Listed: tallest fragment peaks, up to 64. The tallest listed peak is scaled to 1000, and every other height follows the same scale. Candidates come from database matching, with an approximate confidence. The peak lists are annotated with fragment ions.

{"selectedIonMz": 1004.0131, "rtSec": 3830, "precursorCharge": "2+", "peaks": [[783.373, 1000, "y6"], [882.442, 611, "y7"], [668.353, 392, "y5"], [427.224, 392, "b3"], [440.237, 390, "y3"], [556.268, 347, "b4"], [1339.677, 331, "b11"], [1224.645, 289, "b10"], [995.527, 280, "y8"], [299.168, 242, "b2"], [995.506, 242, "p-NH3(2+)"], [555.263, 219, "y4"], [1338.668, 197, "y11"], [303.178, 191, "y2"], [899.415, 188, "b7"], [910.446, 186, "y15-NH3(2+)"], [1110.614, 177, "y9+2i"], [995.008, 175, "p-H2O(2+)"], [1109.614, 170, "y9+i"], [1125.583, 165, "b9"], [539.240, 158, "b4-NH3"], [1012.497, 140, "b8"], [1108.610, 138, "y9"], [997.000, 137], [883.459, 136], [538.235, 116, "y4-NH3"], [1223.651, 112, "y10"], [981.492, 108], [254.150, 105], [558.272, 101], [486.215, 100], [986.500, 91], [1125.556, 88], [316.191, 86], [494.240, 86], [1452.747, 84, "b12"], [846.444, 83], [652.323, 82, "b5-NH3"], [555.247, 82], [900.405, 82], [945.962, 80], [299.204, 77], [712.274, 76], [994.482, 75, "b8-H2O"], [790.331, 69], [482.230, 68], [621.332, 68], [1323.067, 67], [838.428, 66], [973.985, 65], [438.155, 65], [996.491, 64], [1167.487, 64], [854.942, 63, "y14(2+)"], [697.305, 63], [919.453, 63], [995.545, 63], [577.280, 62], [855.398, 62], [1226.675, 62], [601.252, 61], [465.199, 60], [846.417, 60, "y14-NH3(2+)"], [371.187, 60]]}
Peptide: (+57.02)-LQQELDDLLVDLDHQR
Certainty: 0.70

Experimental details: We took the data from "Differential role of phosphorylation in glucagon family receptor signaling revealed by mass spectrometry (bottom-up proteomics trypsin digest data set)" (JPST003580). The biological material was derived from Homo sapiens. Conditions of this sample: strain: FreeStyle 293-F; material: cells; treatment: glucagon (1-29); dose: 1 µM; time: 10 min. Digestion enzyme: trypsin.